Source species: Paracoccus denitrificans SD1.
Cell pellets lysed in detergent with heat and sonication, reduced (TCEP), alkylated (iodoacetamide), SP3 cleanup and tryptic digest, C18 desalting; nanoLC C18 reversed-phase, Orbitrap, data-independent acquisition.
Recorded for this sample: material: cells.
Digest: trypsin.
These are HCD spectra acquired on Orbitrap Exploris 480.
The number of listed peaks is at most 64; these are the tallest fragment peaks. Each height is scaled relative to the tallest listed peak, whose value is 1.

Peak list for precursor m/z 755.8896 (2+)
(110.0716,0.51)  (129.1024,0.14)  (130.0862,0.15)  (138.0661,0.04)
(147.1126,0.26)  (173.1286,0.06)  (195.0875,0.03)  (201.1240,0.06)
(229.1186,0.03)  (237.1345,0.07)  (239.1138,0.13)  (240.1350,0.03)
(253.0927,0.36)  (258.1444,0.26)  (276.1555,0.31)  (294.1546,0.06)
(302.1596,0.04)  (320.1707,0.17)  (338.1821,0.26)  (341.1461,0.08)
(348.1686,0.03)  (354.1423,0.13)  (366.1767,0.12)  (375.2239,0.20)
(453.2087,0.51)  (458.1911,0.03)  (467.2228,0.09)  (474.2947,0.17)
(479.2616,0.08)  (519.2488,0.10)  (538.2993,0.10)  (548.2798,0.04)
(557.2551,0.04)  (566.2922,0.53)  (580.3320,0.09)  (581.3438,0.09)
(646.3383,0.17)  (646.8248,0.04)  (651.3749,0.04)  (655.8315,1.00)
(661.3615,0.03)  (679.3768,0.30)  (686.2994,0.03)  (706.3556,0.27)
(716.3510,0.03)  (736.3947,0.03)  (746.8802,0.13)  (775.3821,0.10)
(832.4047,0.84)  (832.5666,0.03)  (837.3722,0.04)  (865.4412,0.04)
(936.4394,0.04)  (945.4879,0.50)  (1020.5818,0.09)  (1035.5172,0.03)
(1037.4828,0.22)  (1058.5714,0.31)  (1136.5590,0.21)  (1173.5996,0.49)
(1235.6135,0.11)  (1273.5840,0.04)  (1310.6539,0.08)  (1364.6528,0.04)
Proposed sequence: VTHDLIGEGDVVEK (99%)
Modified residues: none; Calculated mass: 1509.7675 Da; Mass error: -1.9 ppm; From protein: Carbohydrate ABC transporter substrate-binding protein, CUT1 family (Pden_4387, A1BAA7); Neutral mass: 1509.765 Da
Ions assigned: immonium H (110.07) | y1-18 (129.10) | y1-17 (130.09) | y1 (147.11) | a2 (173.13) | b2 (201.12) | internal-DL (229.12) | internal-TH (239.11) | internal-HD (253.09) | y2-18 (258.14) | y2 (276.16) | b3-18 (320.17) | b3 (338.18) | internal-THD (354.14) | internal-HDL (366.18) | y3 (375.22) | b4 (453.21) | internal-THDL (467.22) | y4 (474.29) | internal-HDLI (479.26) | b10^2 (519.25) | a5 (538.30) | b5-18 (548.28) | b5 (566.29) | y6 (646.34) | y12-18^2 (646.82) | y12^2 (655.83) | b6-18 (661.36) | b6 (679.38) | y13^2 (706.36) | b7 (736.39) | p-18^2 (746.88) | y7 (775.38) | y8 (832.40) | b8 (865.44) | y9 (945.49) | b10 (1037.48) | y10 (1058.57) | b11 (1136.56) | y11 (1173.60) | y12 (1310.65)